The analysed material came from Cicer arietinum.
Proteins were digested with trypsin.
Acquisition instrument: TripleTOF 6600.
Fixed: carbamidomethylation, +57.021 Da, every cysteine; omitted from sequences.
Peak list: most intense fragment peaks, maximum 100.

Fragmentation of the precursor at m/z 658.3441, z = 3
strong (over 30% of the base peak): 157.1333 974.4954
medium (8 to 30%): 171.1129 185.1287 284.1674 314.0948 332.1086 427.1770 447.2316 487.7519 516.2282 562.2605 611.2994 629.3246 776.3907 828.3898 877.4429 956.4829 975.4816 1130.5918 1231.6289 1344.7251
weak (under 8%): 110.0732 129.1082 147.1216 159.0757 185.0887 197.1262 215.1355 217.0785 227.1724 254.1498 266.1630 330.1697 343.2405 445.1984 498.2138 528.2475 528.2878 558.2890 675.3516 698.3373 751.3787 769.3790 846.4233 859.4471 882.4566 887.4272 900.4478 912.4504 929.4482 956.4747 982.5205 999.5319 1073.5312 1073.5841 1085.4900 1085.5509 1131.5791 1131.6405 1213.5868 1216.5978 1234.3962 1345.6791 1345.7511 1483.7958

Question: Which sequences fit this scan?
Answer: ALDDTIITGVPTTIDYHK [99%]

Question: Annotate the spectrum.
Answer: 284.1674 (y2) | 447.2316 (y3) | 562.2605 (y4) | 675.3516 (y5) | 776.3907 (y6) | 877.4429 (y7) | 974.4954 (y8) | 487.7519 (y8 2+) | 1130.5918 (y10) | 1231.6289 (y11) | 1344.7251 (y12) | 185.1287 (b2) | 516.2282 (b5) | 629.3246 (b6) | 999.5319 (b10) | 266.1630 (y2-H2O) | 859.4471 (y7-H2O) | 956.4829 (y8-H2O) | 528.2878 (y9-H2O 2+) | 498.2138 (b5-H2O) | 611.2994 (b6-H2O) | 882.4566 (b9-H2O) | 157.1333 (a2) | 159.0757 (int. TG) | 254.1498 (int. GVP) | 332.1086 (int. DDT) | 110.0732 (immonium H)

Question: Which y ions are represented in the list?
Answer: y2, y3, y4, y5, y6, y7, y8, y10, y11 and y12.

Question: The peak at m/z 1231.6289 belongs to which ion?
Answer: The signal at m/z 1231.6289 corresponds to y11, namely the last 11 residues (TGVPTTIDYHK), charge 1+.

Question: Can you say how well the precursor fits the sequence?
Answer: Computed m/z 658.3457, giving -2.5 ppm error.